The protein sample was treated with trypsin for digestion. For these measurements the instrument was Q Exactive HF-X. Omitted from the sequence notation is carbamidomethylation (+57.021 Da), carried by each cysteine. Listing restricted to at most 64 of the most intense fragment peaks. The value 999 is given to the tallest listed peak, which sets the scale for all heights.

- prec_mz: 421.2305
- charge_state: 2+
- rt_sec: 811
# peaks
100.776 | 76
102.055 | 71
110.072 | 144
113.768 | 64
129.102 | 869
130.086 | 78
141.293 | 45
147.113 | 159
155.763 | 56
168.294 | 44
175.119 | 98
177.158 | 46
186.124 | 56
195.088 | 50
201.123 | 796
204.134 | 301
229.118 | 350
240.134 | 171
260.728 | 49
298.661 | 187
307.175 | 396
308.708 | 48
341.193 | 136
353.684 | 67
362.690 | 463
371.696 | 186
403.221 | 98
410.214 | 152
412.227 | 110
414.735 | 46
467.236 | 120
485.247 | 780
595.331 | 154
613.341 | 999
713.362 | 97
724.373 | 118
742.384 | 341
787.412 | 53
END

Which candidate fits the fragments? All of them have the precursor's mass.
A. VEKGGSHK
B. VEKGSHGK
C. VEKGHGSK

Result: B, VEKGSHGK. The counts of b and y ions that match are 7 for A, 9 for B and 7 for C.

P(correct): 99%
Peaks accounted for:
| m/z | ion |
|---|---|
| 102.055 | imm E |
| 110.072 | imm H |
| 129.102 | y1-18 |
| 130.086 | y1-17 |
| 147.113 | y1 |
| 186.124 | y2-18 |
| 195.088 | internal-HG |
| 201.123 | a2 |
| 204.134 | y2 |
| 229.118 | b2 |
| 298.661 | y6-17^2 |
| 307.175 | y6^2 |
| 341.193 | y3 |
| 362.690 | y7-18^2 |
| 371.696 | y7^2 |
| 410.214 | y4-18 |
| 412.227 | parent-18^2 |
| 467.236 | y5-18 |
| 485.247 | y5 |
| 595.331 | y6-18 |
| 613.341 | y6 |
| 724.373 | y7-18 |
| 742.384 | y7 |